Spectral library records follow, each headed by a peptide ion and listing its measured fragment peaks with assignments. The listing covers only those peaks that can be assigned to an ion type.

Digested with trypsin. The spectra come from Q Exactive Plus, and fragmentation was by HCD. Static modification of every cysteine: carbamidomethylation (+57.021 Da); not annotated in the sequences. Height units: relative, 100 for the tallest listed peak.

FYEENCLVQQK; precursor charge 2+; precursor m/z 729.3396
#1 101.071;11.0% immonium Q
#2 102.055;6.4% immonium E
#3 120.081;77.1% immonium F
#4 129.102;42.8% y1-H2O
#5 130.086;19.6% y1-NH3
#6 136.075;99.6% immonium Y
#7 147.112;35.9% y1
#8 257.123;5.3% int. QQ
#9 257.161;7.3% y2-H2O
#10 258.143;17.6% y2-NH3
#11 259.092;6.9% int. EE
#12 265.116;11.4% int. YE-CO
#13 275.080;6.1% int. NC
#14 275.169;10.6% y2
#15 283.143;100.0% a2
#16 293.112;11.7% int. YE
#17 311.138;26.9% b2
#18 341.215;5.1% int. LVQ
#19 373.190;4.5% int. CLV
#20 385.217;23.4% y3-H2O
#21 386.202;30.9% y3-NH3
#22 388.163;6.4% int. NCL
#23 403.229;15.2% y3
#24 440.179;5.8% b3
#25 502.296;21.5% y4
#26 615.381;6.6% y5
#27 775.413;14.8% y6
#28 889.455;17.4% y7
#29 1001.463;4.6% y8-NH3
#30 1018.495;17.7% y8
#31 1129.522;5.3% y9-H2O
#32 1130.504;5.5% y9-NH3
#33 1147.535;28.6% y9
#34 1310.593;5.6% y10
Match confidence: 99%

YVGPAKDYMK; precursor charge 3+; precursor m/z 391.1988
#1 84.081;41.8% immonium K-NH3
#2 88.039;2.6% immonium D
#3 101.107;2.7% immonium K
#4 104.053;7.7% immonium M
#5 129.102;58.8% y1-H2O
#6 130.086;25.2% y1-NH3
#7 136.075;100.0% immonium Y
#8 147.112;39.4% y1
#9 226.117;5.3% int. GPA
#10 235.143;26.3% a2
#11 245.127;5.2% b2-H2O
#12 263.137;3.3% b2
#13 278.152;7.0% y2
#14 297.191;2.3% int. PAK
#15 354.212;2.5% int. GPAK
#16 426.715;8.3% y7++
#17 441.213;6.6% y3
#18 455.226;12.6% y8++
#19 556.240;10.1% y4
#20 684.332;2.3% y5
#21 755.367;5.4% y6
Match confidence: 99%

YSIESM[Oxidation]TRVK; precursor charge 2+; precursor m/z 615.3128
#1 86.097;100.0% immonium L/I
#2 102.055;9.9% immonium E
#3 129.102;66.0% y1-H2O
#4 130.086;30.8% y1-NH3
#5 136.076;90.9% immonium Y
#6 147.112;53.4% y1
#7 173.128;18.9% int. SI-CO
#8 201.123;17.3% int. SI
#9 215.138;5.6% int. IE-CO
#10 223.107;34.6% a2
#11 233.092;9.4% b2-H2O
#12 243.133;9.9% int. IE
#13 246.180;14.8% y2
#14 251.102;34.5% b2
#15 330.166;4.9% int. SIE
#16 346.175;15.6% b3-H2O
#17 364.191;4.9% b3
#18 369.205;4.9% y6++
#19 433.718;4.9% y7++
#20 458.265;6.5% y8-CH4SO++
#21 490.266;15.6% y8++
#22 501.780;6.9% y9-CH4SO++
#23 503.328;10.1% y4
#24 533.781;14.3% y9++
#25 583.314;15.3% parent-CH4SO++
#26 586.367;21.2% y5-CH4SO
#27 650.356;6.8% y5
#28 673.400;32.4% y6-CH4SO
#29 737.397;32.6% y6
#30 802.438;40.8% y7-CH4SO
#31 848.422;5.3% y7-H2O
#32 866.437;36.5% y7
#33 915.527;19.8% y8-CH4SO
#34 979.520;12.8% y8
#35 1002.558;11.4% y9-CH4SO
#36 1066.543;13.5% y9
Match confidence: 99%